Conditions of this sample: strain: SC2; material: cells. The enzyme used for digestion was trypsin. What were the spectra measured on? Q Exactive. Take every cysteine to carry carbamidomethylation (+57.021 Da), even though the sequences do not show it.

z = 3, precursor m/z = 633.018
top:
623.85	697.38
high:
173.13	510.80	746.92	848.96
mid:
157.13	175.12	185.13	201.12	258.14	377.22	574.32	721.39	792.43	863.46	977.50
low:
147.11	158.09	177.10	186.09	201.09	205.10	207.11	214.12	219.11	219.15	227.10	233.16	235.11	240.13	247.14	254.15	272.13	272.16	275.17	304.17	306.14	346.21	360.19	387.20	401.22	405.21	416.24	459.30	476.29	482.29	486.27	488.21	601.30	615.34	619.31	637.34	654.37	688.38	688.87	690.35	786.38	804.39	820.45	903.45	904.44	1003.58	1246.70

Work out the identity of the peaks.
175.12: y1
304.17: y2
401.22: y3
654.37: y5
482.29: y8^2
510.80: y9^2
1246.70: y11
623.85: y11^2
697.38: y12^2
746.92: y13^2
820.45: y14^2
848.96: y15^2
201.12: b2
258.14: b3
405.21: b4
158.09: y1-NH3
637.34: y5-NH3
1003.58: y9-NH3
615.34: y11-NH3^2
688.38: y12-H2O^2
688.87: y12-NH3^2
240.13: b3-H2O
387.20: b4-H2O
486.27: b5-H2O
173.13: a2
377.22: a4
177.10: internal-GF-CO
205.10: internal-GF
219.15: internal-FV-CO
227.10: internal-PE
247.14: internal-FV
254.15: internal-GPV

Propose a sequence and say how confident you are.
SLGFVFPEGPVLPRPER
Confidence: 99%
Also possible: none

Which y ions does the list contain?
y1, y2, y3, y5, y8, y9, y11, y12, y13, y14 and y15.

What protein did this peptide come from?
ATP-dependent Clp protease ATP-binding subunit ClpA (clpA, A0ABX6EH39, Methylocystis rosea), residues 758 to 774.